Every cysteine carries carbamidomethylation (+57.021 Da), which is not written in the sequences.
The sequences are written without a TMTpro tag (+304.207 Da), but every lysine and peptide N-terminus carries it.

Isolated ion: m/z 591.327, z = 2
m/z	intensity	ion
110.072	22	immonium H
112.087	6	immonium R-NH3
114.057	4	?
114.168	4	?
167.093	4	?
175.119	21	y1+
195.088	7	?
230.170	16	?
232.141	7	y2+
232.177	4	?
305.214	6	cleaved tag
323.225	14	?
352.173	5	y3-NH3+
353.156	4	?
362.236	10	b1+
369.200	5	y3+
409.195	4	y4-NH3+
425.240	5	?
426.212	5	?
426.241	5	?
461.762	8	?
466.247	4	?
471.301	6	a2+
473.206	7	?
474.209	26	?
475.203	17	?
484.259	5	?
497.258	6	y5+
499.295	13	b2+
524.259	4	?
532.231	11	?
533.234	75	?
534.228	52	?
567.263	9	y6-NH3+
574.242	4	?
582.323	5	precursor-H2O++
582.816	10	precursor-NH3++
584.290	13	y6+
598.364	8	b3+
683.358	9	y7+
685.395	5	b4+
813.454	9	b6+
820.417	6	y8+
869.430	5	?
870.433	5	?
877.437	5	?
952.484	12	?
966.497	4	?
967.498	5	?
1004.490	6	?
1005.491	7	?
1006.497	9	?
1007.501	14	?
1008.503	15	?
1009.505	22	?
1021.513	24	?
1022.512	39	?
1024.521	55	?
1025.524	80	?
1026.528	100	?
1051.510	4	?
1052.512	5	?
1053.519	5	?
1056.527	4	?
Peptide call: GHVSAGHGR
P(correct): 0.99
Mods: only the fixed ones | Formula: C43[13C]7H81N17[15N]2O14 | Theoretical neutral mass: 1180.6386 Da | Explained intensity: 21% | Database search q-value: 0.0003 | Observed mass: 1180.639 Da | Stretches of unproven order: A5-G6

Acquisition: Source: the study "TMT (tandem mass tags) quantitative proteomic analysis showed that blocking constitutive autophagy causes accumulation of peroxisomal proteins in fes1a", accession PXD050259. Biological source: Arabidopsis thaliana. Sample conditions: material: seedlings; medium: MS solid medium. Digestion: trypsin. Instrument used: Q Exactive HF. Fragmentation used: HCD.